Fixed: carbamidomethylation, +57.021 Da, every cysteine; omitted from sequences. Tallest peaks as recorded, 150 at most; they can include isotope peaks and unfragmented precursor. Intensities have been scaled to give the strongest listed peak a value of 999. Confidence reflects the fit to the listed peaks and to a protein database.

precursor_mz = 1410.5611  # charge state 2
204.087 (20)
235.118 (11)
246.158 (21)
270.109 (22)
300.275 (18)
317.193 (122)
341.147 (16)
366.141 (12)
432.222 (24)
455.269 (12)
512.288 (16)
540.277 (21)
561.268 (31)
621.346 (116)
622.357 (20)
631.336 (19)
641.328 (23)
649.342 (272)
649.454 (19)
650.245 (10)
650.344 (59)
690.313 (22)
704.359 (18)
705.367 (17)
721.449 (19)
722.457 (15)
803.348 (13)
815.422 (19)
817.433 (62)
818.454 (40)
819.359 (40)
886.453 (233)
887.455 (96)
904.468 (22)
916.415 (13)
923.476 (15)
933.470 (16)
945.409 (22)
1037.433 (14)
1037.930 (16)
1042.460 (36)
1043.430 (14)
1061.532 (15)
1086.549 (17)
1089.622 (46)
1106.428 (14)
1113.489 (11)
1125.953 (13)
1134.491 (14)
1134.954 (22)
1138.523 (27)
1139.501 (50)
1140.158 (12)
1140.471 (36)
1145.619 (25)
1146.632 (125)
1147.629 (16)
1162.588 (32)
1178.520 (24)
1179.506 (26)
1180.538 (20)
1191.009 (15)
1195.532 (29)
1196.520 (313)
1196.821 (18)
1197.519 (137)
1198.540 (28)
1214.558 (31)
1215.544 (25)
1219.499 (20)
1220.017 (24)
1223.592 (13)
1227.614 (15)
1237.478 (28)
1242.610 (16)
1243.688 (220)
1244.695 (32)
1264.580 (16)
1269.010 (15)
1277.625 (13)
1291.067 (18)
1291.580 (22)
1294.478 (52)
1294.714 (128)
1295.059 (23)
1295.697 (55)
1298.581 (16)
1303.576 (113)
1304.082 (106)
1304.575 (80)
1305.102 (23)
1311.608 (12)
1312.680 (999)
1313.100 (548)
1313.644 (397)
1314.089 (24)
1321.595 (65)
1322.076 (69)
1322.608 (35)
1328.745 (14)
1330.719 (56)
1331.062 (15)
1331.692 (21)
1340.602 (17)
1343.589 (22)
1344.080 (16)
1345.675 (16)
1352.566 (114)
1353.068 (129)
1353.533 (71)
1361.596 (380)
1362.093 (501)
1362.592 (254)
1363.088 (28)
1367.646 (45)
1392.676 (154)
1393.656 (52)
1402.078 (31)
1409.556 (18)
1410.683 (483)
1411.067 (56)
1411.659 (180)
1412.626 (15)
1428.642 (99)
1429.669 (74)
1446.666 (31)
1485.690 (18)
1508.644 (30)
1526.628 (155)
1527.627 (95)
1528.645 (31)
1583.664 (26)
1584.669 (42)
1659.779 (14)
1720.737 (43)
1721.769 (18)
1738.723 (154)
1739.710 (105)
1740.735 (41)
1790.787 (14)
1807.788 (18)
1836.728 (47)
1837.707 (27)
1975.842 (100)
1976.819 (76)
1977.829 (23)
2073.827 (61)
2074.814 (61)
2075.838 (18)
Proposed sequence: AAAAGLGHPAS(ph)PGGSEDGPPGS(ph)EEEDAAR
Assignment confidence: 0.99
Other contenders: none in contention
PTMs: phosphorylation on S11 and phosphorylation on S22; Elemental formula: C108H168N34O51P2; Calculated mass: 2819.1073 Da; Precursor error: +0.1 ppm; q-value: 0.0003; From protein: AT-rich interactive domain-containing protein 3A (ARID3A, Q99856); Protein positions: 67-95; Organism: Homo sapiens; Order not fixed by the main ion series: A1-L6, P9-A10, P12-G13, S15-D17, P19-S22, A28-R29
Identified fragments: 1362.093 is p-H3PO4++ iso1, 1313.644 is b16-H3PO4, 1361.596 is p-H3PO4++, 1196.520 is y12-H3PO4, 649.342 is b8, 1362.592 is p-H3PO4++ iso2, 886.453 is b11-H3PO4, 1526.628 is b17, 1738.723 is y18-H3PO4, 1197.519 is y12-H3PO4 iso1, 317.193 is y3, 621.346 is a8, 1428.642 is b17-H3PO4, 887.455 is b11-H3PO4 iso1, 1527.627 is b17 iso1, 817.433 is b10, 2074.814 is y21-H3PO4 iso1, 2073.827 is y21-H3PO4, 650.344 is b8 iso1, 1294.478 is y12, 1139.501 is y11-H3PO4, 1836.728 is y18, 1584.669 is y16-H3PO4, 819.359 is y7, 1042.460 is y10-H3PO4, 561.268 is y5, 1402.078 is p-NH3++, 1508.644 is b17-H2O, 1195.532 is b14, 1363.088 is p-H3PO4++ iso3, 1237.478 is y11, 1138.523 is b13, 1583.664 is b18, 432.222 is y4, 945.409 is y9-H3PO4, 270.109 is internal-DGP, 690.313 is y6, 246.158 is y2, 1219.499 is y25-H3PO4++, 631.336 is b8-H2O, 1485.690 is b18-H3PO4, 512.288 is b7, 1191.009 is y24-H3PO4++, 455.269 is b6

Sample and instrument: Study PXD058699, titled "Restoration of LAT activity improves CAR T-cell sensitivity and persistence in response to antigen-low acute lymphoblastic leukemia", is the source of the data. Organism of origin: Homo sapiens. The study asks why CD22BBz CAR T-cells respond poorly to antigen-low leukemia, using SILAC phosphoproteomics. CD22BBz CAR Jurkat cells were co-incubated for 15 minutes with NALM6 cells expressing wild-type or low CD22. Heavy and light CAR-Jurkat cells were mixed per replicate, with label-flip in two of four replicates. The sample: strain: Jurkat (CD22BBz CAR clone) co-incubated with NALM6; material: cells; time: 15 min co-incubation; extract: phosphopeptides (TiO2 and Fe-NTA enrichment); fraction: high pH fraction 5. Protease for the digest: trypsin. Which instrument and fragmentation? Q Exactive HF-X and HCD.